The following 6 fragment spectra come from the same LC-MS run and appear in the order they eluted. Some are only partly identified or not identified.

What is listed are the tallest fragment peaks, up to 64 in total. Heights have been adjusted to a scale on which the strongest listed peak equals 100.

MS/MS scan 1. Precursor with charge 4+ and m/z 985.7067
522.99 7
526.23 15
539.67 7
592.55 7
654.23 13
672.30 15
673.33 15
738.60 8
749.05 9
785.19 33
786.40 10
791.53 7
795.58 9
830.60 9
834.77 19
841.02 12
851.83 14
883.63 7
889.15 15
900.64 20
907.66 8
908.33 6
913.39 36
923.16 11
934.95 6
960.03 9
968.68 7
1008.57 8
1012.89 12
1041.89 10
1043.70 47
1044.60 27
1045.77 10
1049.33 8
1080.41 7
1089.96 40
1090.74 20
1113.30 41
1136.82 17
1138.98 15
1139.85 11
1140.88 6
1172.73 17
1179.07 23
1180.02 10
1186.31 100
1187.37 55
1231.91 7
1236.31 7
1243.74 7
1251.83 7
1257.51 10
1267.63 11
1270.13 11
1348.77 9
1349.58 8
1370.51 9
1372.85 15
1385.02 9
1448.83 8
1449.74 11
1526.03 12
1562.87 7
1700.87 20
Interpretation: STSEPAVPPEEAEPHTEPEEQVPVEAEPQNIEDEAK as its M+1 isotope
Probability: 0.90
Interpreted peaks:
672.30,b7
785.19,y14²⁺
830.60,b16²⁺
1043.70,y9
1044.60,y9+i
1089.96,y29³⁺
1136.82,b21²⁺
1172.73,y10
1179.07,y32³⁺
1186.31,b22²⁺
1243.74,y11
1348.77,b25²⁺
1372.85,y12 or y24²⁺
1448.83,b27²⁺

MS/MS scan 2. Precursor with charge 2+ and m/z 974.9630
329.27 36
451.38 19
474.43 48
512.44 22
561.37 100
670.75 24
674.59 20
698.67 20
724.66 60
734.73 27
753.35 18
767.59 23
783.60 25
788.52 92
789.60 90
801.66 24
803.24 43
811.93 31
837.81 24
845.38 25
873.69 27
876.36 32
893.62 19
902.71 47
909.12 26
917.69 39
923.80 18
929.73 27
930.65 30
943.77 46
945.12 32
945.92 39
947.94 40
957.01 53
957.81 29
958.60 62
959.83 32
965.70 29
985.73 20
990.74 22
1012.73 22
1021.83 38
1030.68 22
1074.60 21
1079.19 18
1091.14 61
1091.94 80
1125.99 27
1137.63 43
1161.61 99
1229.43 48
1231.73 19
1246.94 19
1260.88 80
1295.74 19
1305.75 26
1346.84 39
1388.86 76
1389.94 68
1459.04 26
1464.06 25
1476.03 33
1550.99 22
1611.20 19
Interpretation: VVAEGFDSAN(deam)GINISPDDK
Probability: 0.95
Interpreted peaks:
474.43,y4
561.37,y5
674.59,y6
788.52,y7
876.36,b9 or y17²⁺
958.60,y9
1030.68,b11-H2O
1161.61,b12
1231.73,y12
1346.84,y13
1388.86,b14
1389.94,b14+i
1476.03,b15
1550.99,y15

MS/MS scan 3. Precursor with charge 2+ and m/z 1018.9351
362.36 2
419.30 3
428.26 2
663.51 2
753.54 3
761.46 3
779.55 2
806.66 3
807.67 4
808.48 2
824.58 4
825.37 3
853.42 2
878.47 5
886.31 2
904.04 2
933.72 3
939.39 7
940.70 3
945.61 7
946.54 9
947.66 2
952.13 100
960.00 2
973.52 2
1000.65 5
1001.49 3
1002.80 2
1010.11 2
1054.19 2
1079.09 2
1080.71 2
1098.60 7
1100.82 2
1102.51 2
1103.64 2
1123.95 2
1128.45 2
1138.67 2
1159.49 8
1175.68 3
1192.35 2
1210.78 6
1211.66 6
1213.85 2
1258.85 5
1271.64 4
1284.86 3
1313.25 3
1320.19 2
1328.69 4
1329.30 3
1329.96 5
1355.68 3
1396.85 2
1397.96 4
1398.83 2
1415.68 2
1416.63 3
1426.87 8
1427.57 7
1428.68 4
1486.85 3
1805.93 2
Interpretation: IM(ox)QSSSEVGYDAMAGDFVN
Probability: 0.99
Interpreted peaks:
753.54,y7
761.46,b7-H2O
824.58,y8
878.47,b8
939.39,y9
1080.71,b10-H2O
1098.60,b10
1102.51,y10
1103.64,y10+i
1159.49,y11
1213.85,b11
1258.85,y12
1284.86,b12
1415.68,b13
1486.85,b14
1805.93,b17

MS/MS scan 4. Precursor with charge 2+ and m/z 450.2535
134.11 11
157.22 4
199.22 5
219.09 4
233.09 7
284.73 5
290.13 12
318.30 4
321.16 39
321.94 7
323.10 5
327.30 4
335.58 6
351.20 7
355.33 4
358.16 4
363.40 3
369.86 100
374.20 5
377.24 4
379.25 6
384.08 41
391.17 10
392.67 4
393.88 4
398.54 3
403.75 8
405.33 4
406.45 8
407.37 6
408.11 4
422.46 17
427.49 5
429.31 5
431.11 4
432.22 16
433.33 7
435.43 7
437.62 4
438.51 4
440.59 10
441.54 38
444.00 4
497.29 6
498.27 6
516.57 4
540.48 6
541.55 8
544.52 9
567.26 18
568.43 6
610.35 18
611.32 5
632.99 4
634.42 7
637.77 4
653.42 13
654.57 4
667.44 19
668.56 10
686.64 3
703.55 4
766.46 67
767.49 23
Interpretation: VFHLLGVD
Probability: 0.99
Interpreted peaks:
134.11,y1
219.09,a2
233.09,y2
290.13,y3
384.08,b3
441.54,parent-H2O²⁺
497.29,b4
610.35,b5
611.32,b5+i
653.42,y6
654.57,y6+i
667.44,b6
668.56,b6+i
766.46,b7
767.49,b7+i

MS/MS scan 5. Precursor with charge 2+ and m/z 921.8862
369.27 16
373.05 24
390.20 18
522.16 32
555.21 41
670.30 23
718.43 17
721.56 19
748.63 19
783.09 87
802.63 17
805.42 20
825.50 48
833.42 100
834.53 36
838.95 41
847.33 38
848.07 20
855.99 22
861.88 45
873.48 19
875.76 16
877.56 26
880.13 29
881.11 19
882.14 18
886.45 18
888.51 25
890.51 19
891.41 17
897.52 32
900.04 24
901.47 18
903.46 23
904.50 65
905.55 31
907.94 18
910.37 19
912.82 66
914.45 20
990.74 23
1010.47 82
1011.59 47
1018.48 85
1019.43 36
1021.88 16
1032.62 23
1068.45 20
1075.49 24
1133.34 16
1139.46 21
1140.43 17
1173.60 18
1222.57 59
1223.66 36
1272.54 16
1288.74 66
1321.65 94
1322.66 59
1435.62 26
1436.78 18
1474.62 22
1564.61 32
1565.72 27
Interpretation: APEAWDYGQGFVNEEM
Probability: 0.99
Interpreted peaks:
369.27,b4
390.20,y3-H2O
522.16,y4
555.21,b5
670.30,b6
805.42,a7
825.50,y7
833.42,b7
834.53,b7+i
890.51,b8
912.82,parent-H2O²⁺
1010.47,y9
1011.59,y9+i
1018.48,b9
1019.43,b9+i
1075.49,b10
1173.60,y10
1222.57,b11
1223.66,b11+i
1288.74,y11
1321.65,b12
1322.66,b12+i
1435.62,b13
1436.78,b13+i
1474.62,y12
1564.61,b14
1565.72,b14+i

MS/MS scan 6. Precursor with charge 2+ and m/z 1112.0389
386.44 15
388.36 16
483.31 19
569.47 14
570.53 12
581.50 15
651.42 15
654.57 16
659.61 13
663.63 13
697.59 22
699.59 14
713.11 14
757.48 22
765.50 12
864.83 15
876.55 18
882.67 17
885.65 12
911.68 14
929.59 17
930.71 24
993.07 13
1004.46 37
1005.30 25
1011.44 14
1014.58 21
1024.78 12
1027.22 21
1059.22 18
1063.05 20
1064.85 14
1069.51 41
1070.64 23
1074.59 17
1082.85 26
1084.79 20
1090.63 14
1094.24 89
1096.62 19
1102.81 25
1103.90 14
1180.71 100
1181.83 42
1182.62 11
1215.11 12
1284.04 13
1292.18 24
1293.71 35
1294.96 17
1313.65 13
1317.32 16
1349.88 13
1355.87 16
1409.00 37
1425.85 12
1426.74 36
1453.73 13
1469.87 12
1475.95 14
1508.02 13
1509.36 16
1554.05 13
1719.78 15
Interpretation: unassigned

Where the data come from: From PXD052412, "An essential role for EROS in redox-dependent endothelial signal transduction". Organism: Homo sapiens. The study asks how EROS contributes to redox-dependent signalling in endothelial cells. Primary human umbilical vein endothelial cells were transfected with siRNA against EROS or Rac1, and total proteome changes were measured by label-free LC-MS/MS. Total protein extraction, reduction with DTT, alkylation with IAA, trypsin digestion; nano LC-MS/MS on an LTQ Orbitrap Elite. Sample conditions: strain: HUVEC; material: cells. The digesting enzyme was trypsin. Precursors were fragmented using CID; instrument: LTQ Orbitrap Elite. The fragment scans are low resolution (about ±0.5 m/z).